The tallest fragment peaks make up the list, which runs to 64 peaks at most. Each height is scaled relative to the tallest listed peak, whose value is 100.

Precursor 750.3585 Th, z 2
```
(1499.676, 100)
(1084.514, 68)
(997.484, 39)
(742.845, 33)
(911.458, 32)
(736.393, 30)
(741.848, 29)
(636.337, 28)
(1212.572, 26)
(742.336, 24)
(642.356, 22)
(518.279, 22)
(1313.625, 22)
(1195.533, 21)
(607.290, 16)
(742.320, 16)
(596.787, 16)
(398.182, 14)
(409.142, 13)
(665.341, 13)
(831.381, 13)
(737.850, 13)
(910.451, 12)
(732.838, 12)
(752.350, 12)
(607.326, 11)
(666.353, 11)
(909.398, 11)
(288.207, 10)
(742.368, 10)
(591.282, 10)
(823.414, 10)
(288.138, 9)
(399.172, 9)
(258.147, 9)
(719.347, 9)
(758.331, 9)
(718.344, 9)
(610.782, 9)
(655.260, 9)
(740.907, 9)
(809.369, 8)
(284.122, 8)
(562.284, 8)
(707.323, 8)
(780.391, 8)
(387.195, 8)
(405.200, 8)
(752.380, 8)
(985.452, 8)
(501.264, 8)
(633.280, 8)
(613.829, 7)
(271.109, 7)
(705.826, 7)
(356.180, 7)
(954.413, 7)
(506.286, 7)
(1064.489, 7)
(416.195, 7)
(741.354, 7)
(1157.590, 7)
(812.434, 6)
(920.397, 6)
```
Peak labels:
405.200 y3
518.279 y4
665.341 y5
736.393 y6
823.414 y7
910.451 y8
997.484 y9
1084.514 y10
1212.572 y11
1313.625 y12
288.138 b2
416.195 b3
258.147 y2-H2O
387.195 y3-H2O
501.264 y4-NH3
719.347 y6-NH3
1195.533 y11-NH3
398.182 b3-H2O
399.172 b3-NH3
741.354 parent-H2O^2+
741.848 parent-NH3^2+
Proposed peptide: WTQSSSSAFLEEK
Assignment confidence: confident, 99%
Modified residues: none; Elemental formula: C66H98N16O24; Calculated mass: 1498.6940 Da; Precursor mass error: +5.6 ppm; Bond coverage: 10 of 12; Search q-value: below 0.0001; Residues the ladder does not order: E11-K13

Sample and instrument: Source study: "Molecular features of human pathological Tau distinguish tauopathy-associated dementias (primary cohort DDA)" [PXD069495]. In terms of species, the sample is from Homo sapiens. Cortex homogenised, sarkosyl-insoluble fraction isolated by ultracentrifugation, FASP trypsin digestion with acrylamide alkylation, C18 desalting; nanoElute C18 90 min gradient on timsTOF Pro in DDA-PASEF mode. Proteolysis was carried out with trypsin. Acquisition instrument: timsTOF Pro.